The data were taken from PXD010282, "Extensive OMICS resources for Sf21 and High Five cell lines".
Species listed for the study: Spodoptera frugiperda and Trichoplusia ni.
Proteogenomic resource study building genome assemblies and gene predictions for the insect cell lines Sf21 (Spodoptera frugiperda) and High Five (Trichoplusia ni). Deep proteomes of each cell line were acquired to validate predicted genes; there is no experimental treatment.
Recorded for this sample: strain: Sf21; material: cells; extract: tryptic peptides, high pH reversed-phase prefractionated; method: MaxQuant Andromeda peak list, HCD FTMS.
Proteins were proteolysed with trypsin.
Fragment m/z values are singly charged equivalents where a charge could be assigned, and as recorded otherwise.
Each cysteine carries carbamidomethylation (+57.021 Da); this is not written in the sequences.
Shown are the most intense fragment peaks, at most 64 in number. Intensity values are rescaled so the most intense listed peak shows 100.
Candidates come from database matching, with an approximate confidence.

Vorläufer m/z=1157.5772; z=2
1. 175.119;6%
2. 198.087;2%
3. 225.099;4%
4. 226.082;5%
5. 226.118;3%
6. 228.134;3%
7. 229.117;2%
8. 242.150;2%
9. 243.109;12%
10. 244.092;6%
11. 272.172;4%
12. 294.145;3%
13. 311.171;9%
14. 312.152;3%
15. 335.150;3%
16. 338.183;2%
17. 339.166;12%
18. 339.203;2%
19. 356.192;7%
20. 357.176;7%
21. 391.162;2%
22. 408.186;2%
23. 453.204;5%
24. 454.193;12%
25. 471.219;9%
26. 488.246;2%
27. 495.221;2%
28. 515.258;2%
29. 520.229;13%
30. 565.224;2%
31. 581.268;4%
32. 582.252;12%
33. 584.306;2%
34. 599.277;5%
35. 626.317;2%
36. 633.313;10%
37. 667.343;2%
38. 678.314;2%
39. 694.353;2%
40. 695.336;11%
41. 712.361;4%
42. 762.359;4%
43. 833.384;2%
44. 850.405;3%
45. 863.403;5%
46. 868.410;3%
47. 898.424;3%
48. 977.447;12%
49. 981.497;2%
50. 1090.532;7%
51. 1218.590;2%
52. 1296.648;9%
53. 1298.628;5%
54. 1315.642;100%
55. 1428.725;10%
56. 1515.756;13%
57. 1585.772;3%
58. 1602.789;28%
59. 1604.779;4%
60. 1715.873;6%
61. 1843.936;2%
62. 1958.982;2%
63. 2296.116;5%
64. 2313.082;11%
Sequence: QNIDQISSLPQINTEIGQCR, 99%
PTMs: only the fixed ones | Elemental formula: C95H160N30O35S | Precursor error: +0.7 ppm | Intensity explained: 81% | Cleavages seen: 17 of 19 | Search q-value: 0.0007 | Observed mass: 2313.140 Da
Fragment matches:
175.119: y1
225.099: b2-H2O
226.082: b2-NH3
226.118: int. PQ
228.134: int. NI
229.117: int. ID
242.150: int. QI
243.109: b2
244.092: int. DQ
335.150: y2
338.183: b3-H2O
339.166: b3-NH3
339.203: int. LPQ
356.192: b3
357.176: int. IDQ
453.204: b4-H2O
454.193: b4-NH3
471.219: b4
520.229: y4
581.268: b5-H2O
582.252: b5-NH3
599.277: b5
633.313: y5
694.353: b6-H2O
695.336: b6-NH3
712.361: b6
762.359: y6
863.403: y7
868.410: b8-H2O
977.447: y8
981.497: b9-H2O
1090.532: y9
1218.590: y10
1315.642: y11
1428.725: y12
1515.756: y13
1585.772: y14-NH3
1602.789: y14
1715.873: y15
1843.936: y16